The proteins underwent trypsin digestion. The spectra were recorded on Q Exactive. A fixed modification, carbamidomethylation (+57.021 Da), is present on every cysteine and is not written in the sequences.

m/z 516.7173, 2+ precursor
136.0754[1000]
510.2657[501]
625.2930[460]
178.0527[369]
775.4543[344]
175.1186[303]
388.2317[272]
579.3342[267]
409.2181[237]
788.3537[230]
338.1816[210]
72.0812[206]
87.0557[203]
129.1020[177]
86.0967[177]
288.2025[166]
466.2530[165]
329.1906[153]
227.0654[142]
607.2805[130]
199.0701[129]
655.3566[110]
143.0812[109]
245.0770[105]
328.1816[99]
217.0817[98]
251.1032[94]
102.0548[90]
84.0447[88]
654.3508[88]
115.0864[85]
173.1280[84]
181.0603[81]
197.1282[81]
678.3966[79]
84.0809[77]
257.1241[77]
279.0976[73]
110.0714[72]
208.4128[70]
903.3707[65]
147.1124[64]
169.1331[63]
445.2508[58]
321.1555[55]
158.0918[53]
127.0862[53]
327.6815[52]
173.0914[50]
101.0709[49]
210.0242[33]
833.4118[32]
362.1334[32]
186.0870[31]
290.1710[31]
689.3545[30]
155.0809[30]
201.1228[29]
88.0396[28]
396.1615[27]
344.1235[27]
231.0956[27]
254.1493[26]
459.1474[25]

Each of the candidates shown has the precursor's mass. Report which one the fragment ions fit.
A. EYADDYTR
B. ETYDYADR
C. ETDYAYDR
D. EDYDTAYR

D

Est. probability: 99%
Peaks accounted for:
m/z 175.1186: y1
m/z 338.1816: y2
m/z 409.2181: y3
m/z 510.2657: y4
m/z 625.2930: y5
m/z 788.3537: y6
m/z 245.0770: b2
m/z 158.0918: y1-NH3
m/z 321.1555: y2-NH3
m/z 607.2805: y5-H2O
m/z 227.0654: b2-H2O
m/z 102.0548: a1
m/z 217.0817: a2
m/z 155.0809: internal TA-H2O
m/z 173.0914: internal TA
m/z 251.1032: internal DY-CO
m/z 279.0976: internal DY
m/z 84.0447: E-H2O immonium
m/z 88.0396: D immonium
m/z 136.0754: Y immonium
Apparently also in the isolation window: AANPVIHPGR [z=2] - b2 143.0812, b3 257.1241, y3 329.1906, y4 466.2530, y5 579.3342, y7 775.4543